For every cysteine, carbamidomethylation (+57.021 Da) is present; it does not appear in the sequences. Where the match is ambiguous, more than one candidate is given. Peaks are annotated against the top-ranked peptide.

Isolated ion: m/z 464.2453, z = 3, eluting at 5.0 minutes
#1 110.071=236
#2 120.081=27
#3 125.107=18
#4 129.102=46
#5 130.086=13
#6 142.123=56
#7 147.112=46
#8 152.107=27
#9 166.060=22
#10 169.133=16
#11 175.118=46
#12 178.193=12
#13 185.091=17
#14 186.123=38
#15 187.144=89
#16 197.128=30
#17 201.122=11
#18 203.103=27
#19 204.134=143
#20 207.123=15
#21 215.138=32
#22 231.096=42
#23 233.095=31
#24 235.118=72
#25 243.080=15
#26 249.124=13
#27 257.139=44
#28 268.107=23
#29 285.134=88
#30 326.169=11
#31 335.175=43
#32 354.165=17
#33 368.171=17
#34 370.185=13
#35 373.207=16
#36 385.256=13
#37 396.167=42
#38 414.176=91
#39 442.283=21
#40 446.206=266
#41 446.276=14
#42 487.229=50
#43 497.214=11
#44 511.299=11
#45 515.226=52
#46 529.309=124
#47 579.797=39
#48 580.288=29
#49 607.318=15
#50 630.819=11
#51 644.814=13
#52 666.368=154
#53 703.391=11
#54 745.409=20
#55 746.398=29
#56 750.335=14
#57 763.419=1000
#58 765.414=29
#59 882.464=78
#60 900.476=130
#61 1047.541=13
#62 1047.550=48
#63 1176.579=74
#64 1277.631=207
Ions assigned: 175.12 (y1), 385.26 (y3), 442.28 (y4), 529.31 (y5), 666.37 (y6), 763.42 (y7), 900.48 (y8), 1047.55 (y9), 1176.58 (y10), 1277.63 (y11), 215.14 (b2), 511.30 (y5-H2O), 745.41 (y7-H2O), 746.40 (y7-NH3), 373.21 (y7-H2O 2+), 882.46 (y8-H2O), 579.80 (y10-H2O 2+), 580.29 (y10-NH3 2+), 197.13 (b2-H2O), 326.17 (b3-H2O), 187.14 (a2), 203.10 (TE-CO internal), 207.12 (HP-CO internal), 231.10 (TE internal), 235.12 (HP internal), 257.14 (FH-CO internal), 285.13 (FH internal), 396.17 (EFH-H2O internal), 414.18 (EFH internal), 515.23 (TEFH internal), 110.07 (immonium H), 120.08 (immonium F)
Peptide call: LTEFHPHSGPLR
Conf.: 99%
Mods: none
Calculated mass: 1389.7153 Da
Neutral mass: 1389.714 Da
Order taken from the database: P10-L11

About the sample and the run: Sample details: material: cells. enzyme=trypsin. The experiment used Orbitrap Fusion Lumos as its mass spectrometer.